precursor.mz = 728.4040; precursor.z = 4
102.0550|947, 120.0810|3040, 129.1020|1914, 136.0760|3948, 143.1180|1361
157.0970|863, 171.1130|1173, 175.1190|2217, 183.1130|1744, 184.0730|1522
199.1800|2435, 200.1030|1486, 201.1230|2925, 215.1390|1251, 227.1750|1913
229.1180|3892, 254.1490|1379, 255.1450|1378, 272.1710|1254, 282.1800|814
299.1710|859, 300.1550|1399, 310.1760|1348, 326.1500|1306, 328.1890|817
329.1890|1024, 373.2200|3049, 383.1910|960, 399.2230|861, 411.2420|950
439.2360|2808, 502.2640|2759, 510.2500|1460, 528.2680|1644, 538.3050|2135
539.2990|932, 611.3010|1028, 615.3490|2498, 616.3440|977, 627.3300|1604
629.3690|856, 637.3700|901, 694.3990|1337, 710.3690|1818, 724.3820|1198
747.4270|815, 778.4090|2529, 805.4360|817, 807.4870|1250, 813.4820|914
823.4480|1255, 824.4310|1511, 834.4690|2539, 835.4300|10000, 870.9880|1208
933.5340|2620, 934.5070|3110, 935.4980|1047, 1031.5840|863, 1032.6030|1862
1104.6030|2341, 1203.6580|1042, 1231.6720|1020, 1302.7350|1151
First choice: EVVEAVTIIDTPPMIVVGLVGYIETPR
Est. probability: 99%
Other contenders: nothing close
Modifications: none; Chemical formula: C133H220N30O40S; Protein match: Large ribosomal subunit protein uL3 (rpl-3, P59671); Location: 71-97; Organism: Neurospora crassa; Neutral mass: 2909.587 Da; Order taken from the database: E1-V2, E4-A5, T7-T11, P12-I15, G18-L19
Annotated peaks: 175.1190 (y1), 272.1710 (y2), 373.2200 (y3), 502.2640 (y4), 615.3490 (y5), 778.4090 (y6), 835.4300 (y7), 934.5070 (y8), 1104.6030 (y10), 1203.6580 (y11), 1302.7350 (y12), 870.9880 (y16²⁺), 229.1180 (b2), 328.1890 (b3), 528.2680 (b5), 627.3300 (b6), 255.1450 (y2-NH3), 299.1710 (y5-H2O²⁺), 310.1760 (b3-H2O), 510.2500 (b5-H2O), 710.3690 (b7-H2O), 823.4480 (b8-H2O), 102.0550 (a1), 201.1230 (a2), 129.1020 (internal-VG-CO), 143.1180 (internal-AV-CO), 157.0970 (internal-VG), 171.1130 (internal-AV), 199.1800 (internal-II-CO), 215.1390 (internal-TI), 227.1750 (internal-II), 300.1550 (internal-VEA), 399.2230 (internal-VVEA), 439.2360 (internal-PPMI), 538.3050 (internal-PPMIV), 637.3700 (internal-PPMIVV), 136.0760 (imm. Y)

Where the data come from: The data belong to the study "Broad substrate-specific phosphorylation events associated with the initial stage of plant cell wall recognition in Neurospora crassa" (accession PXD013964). Derived from Neurospora crassa. The sample: strain: FGSC 2489; genotype: wild type; medium: Vogel's salts, pre-grown on 2% sucrose; treatment: glucomannodextrins; dose: 2 mM; time: 2 minute. Enzymatic digestion was performed using trypsin. The instrument in this experiment was Q Exactive.